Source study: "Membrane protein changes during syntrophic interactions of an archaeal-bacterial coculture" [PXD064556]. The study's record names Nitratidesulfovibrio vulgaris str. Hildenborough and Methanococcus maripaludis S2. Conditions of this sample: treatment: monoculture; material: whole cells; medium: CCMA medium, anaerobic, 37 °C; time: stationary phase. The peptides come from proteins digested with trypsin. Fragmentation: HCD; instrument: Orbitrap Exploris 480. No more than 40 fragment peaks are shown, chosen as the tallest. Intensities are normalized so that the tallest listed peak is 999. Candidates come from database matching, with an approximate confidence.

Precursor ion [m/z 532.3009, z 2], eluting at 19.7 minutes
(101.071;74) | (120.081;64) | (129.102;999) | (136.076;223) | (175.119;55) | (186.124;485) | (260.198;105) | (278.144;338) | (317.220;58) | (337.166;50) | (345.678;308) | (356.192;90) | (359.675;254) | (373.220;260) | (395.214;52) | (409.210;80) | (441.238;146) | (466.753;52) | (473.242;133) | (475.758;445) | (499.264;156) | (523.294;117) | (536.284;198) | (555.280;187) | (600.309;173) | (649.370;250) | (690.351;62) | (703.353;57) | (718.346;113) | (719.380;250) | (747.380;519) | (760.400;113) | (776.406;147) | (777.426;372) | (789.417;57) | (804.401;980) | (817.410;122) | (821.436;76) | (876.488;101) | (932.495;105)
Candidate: GLRGDTFGKI, 99%
Modifications: none
Formula: C47H78N14O14
Precursor mass error: +4.7 ppm
Backbone bonds with an ion: 5 of 9
Protein match: Phosphosulfolactate synthase (comA, Q6M0J7)
Protein positions: 226-235
Measured neutral mass: 1062.587 Da
Order not fixed by the main ion series: G1-D5
Peak labels: 120.081 = immonium F, 260.198 = y2, 317.220 = y3, 466.753 = b9++, 499.264 = b5, 523.294 = precursor-H2O++, 600.309 = b6, 719.380 = y7-H2O, 747.380 = b7, 776.406 = a8, 804.401 = b8, 932.495 = b9
Probably co-isolated: RFHNYVQLYPTR [z=3] - 175.119 = y1, 373.220 = y3, 441.238 = b3, 536.284 = y4, 555.280 = b4, 649.370 = y5, 718.346 = b5, 777.426 = y6, 817.410 = b6